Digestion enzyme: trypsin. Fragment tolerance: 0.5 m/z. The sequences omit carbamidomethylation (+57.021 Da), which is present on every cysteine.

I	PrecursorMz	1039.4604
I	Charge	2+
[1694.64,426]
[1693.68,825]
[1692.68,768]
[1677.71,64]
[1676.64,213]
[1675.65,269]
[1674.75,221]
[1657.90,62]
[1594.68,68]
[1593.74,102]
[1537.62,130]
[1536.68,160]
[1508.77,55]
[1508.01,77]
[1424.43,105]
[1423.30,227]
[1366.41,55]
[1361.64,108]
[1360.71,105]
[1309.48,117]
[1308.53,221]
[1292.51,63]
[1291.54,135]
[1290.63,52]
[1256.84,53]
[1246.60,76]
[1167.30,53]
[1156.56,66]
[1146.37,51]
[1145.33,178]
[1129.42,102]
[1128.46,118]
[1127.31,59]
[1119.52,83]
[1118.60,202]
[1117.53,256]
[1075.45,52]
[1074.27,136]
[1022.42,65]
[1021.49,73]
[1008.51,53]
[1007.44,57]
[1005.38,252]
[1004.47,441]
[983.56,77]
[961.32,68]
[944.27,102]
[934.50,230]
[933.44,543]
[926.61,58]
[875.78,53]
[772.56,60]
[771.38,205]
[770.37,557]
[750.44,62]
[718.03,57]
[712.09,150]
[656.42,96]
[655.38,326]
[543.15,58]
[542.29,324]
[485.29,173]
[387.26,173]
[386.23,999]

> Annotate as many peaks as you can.
y3 at 386.23 | y4 at 485.29 | y5 at 542.29 | y6 at 655.38 | y7 at 770.37 | y8 at 933.44 | y9 at 1004.47 | y10 at 1117.53 | y11 at 1246.60 | y12 at 1360.71 | b7 at 961.32 | b8 at 1074.27 | b9 at 1145.33 | b10 at 1308.53 | b12 at 1536.68 | b13 at 1593.74 | b14 at 1692.68 | b7-NH3 at 944.27 | b9-H2O at 1127.31 | b9-NH3 at 1128.46 | b10-NH3 at 1291.54 | b14-H2O at 1674.75 | b14-NH3 at 1675.65 | y3 iso1 at 387.26 | y6 iso1 at 656.42 | y7 iso1 at 771.38 | y8 iso1 at 934.50 | y9 iso1 at 1005.38 | b8 iso1 at 1075.45 | y10 iso1 at 1118.60 | b9-NH3 iso1 at 1129.42 | b9 iso1 at 1146.37 | b10-NH3 iso1 at 1292.51 | b10 iso1 at 1309.48 | y12 iso1 at 1361.64 | b12 iso1 at 1537.62 | b13 iso1 at 1594.68 | b14-NH3 iso1 at 1676.64 | b14 iso1 at 1693.68

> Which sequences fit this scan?
YYDEM(+15.99)NELAYDLGVPNR
Conf.: secure, 99%
Not ruled out: nothing close

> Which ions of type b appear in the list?
b7, b8, b9, b10, b12, b13 and b14.